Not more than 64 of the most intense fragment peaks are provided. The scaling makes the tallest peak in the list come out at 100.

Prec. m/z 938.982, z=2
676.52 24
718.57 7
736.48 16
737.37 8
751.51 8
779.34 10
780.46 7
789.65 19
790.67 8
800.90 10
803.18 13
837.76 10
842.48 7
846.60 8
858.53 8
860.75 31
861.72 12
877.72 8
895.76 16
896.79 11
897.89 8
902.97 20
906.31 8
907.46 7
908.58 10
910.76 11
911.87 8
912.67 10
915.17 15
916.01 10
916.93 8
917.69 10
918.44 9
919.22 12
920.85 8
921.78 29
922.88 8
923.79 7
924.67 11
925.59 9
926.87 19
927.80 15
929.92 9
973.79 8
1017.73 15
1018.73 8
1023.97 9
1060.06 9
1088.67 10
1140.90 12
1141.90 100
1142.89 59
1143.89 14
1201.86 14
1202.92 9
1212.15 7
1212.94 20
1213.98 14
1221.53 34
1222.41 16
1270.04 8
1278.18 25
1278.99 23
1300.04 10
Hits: {"LYADDSAPALAIN[+0.9840]ATIEK": "fair"}
Neutral mass: 1875.949 Da
Identified fragments: y6 = 676.52 | y7 = 789.65 | y8 = 860.75 | y9 = 973.79 | y11 = 1141.90 | y12 = 1212.94 | y13 = 1300.04 | b7 = 736.48 | b10 = 1017.73 | b11 = 1088.67 | b12 = 1201.86 | b7-H2O = 718.57 | b7+i = 737.37 | y7+i = 790.67 | y8+i = 861.72 | b10+i = 1018.73 | y11+i = 1142.89 | b12+i = 1202.92 | y12+i = 1213.98

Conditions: The sample was taken from Selaginella moellendorffii. Sample details: run type: fraction series; material: green tissue; extract: native protein extract, size exclusion chromatography; fraction: SEC fraction 23. Proteolysis was carried out with trypsin. Instrument | Orbitrap Fusion Lumos. Fragments were measured at unit resolution, so match them within 0.5 m/z.